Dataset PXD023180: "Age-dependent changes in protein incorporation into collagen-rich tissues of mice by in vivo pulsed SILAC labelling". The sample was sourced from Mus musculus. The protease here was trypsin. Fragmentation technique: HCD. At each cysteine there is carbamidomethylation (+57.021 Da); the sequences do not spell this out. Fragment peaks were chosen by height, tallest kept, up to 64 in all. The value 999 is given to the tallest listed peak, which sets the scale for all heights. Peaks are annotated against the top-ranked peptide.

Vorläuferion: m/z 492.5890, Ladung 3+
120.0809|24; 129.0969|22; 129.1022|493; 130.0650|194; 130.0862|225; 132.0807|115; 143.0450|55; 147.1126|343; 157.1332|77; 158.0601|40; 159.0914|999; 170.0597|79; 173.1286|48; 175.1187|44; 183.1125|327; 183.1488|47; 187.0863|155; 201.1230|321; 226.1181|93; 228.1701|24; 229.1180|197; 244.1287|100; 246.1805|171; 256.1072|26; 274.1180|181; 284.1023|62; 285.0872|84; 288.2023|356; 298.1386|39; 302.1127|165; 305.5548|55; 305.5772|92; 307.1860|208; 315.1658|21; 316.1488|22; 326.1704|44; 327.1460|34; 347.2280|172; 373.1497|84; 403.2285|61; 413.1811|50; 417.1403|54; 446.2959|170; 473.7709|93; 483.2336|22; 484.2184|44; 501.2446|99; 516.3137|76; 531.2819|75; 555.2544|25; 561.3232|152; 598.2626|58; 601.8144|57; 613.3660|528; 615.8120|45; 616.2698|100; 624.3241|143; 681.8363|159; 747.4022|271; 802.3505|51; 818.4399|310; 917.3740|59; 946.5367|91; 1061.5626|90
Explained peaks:
m/z 129.1022: y1-H2O
m/z 130.0862: y1-NH3
m/z 147.1126: y1
m/z 159.0914: immonium W
m/z 201.1230: a2
m/z 228.1701: y2-H2O
m/z 229.1180: b2
m/z 244.1287: int DK
m/z 246.1805: y2
m/z 274.1180: int DW-CO
m/z 298.1386: int DVT-H2O
m/z 302.1127: int DW
m/z 315.1658: int DKA
m/z 316.1488: int DVT
m/z 347.2280: y3
m/z 417.1403: int DWD
m/z 446.2959: y4
m/z 473.7709: y8++
m/z 501.2446: int WDKA
m/z 531.2819: y9++
m/z 561.3232: y5
m/z 615.8120: y10-NH3++
m/z 624.3241: y10++
m/z 681.8363: y11++
m/z 747.4022: y6
m/z 818.4399: y7
m/z 946.5367: y8
m/z 1061.5626: y9
Leading candidate: LDWDKAWDVTVK [99%]
Modifications: none
Chemical formula: C69H102N16O20
Intensity explained: 60%
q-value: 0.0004
Protein: Glycogen phosphorylase, muscle form (Pygm, Q9WUB3)
Residues: 360-371
Stretches of unproven order: none
Probable second peptide in the scan: EGWPLDIR [z=2] - y1 175.1187, y2 288.2023, b3 373.1497, y3 403.2285, y4 516.3137, y5 613.3660